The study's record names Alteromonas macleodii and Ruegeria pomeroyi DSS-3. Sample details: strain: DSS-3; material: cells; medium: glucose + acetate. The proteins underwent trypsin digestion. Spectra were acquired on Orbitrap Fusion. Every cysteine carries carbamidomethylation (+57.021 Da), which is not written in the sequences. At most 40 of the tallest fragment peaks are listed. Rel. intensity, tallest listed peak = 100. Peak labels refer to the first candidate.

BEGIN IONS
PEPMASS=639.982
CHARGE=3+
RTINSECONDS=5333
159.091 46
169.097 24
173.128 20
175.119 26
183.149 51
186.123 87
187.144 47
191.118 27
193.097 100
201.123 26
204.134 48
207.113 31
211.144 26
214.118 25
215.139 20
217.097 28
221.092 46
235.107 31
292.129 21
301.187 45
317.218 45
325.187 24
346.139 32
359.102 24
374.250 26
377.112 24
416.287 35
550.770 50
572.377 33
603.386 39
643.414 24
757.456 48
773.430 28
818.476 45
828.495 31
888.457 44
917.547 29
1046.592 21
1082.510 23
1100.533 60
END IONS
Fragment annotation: {"y_2 +GK": 204.134, "y_3 +L": 317.218, "y_4 +V": 416.287, "y_6 +GV": 572.377, "y_7 +A": 643.414, "y_8 +N": 757.456, "y_9 +A": 828.495, "b_2 +NV": 214.118, "a_2": 186.123, "CDT-H2O internal": 359.102, "CDT internal": 377.112}
Best match: NVCDTISDNAANAGVVLGK (90%)
Share of listed intensity explained: 29%; Protein: 2-oxo-hepta-3-ene-1,7-dioic acid hydratase, putative (SPOA0024, Q5LLJ4); Residues: 156-174; Organism: Ruegeria pomeroyi; Order not shown by the fragments: N1-V2, C3-A10, G14-V15, G18-K19